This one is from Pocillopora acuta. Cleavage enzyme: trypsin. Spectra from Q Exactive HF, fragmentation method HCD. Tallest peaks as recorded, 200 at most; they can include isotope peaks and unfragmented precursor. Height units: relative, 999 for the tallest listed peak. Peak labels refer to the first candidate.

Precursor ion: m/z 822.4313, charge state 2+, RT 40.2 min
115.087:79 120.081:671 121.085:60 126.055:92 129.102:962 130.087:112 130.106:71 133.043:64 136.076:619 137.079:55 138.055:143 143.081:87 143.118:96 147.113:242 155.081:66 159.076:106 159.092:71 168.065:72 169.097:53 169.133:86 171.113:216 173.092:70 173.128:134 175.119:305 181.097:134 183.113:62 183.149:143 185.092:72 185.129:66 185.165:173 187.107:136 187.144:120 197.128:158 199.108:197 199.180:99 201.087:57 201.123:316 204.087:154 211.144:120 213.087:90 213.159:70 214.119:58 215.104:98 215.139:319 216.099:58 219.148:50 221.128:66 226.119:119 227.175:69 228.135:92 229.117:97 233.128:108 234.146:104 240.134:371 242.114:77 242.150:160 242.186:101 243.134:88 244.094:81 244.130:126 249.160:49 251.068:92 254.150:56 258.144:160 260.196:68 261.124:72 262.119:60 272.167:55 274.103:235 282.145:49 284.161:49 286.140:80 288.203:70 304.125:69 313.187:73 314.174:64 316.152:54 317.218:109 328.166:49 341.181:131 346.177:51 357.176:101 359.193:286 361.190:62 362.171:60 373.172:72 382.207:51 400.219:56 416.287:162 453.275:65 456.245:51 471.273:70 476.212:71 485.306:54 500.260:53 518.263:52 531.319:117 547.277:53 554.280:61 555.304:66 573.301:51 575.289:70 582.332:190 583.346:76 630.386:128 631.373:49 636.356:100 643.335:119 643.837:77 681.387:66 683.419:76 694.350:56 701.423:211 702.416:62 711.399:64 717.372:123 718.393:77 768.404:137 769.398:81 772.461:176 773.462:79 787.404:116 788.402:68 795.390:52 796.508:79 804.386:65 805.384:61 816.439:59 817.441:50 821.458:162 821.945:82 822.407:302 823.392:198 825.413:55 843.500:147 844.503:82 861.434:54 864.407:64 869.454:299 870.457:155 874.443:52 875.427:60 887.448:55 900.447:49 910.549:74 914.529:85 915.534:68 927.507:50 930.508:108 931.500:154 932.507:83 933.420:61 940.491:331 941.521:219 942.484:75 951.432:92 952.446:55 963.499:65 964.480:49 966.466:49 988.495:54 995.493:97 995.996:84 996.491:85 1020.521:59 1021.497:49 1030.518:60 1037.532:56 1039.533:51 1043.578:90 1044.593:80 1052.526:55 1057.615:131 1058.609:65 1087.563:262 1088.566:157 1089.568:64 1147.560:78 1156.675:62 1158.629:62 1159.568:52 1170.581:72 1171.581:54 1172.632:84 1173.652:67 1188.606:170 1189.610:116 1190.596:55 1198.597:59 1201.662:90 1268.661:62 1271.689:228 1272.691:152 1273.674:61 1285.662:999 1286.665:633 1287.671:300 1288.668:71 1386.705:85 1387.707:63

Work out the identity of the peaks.
mz,ion
1285.662,y11
120.081,imm F
1286.665,y11 isotope
136.076,imm Y
240.134,b3-H2O
940.491,y8
175.119,y1
1287.671,y11 2nd isotope
869.454,y7
359.193,b4
1087.563,y9
1188.606,y10
258.144,b3
1088.566,y9 isotope
870.457,y7 isotope
768.404,y6
341.181,b4-H2O
643.335,y11++
1189.610,y10 isotope
1386.705,y12
643.837,y11++ isotope
1288.668,y11 3rd isotope
288.203,y2
1089.568,y9 2nd isotope
1387.707,y12 isotope
121.085,imm F isotope
137.079,imm Y isotope
518.263,internal PTFAT
456.245,b5
346.177,internal PTF
328.166,internal PTF-H2O

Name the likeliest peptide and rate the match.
{"GSITPTFATSVMYIR": "90%"}

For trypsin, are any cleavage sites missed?
There are none.

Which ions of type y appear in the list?
y1, y2, y6, y7, y8, y9, y10, y11 and y12.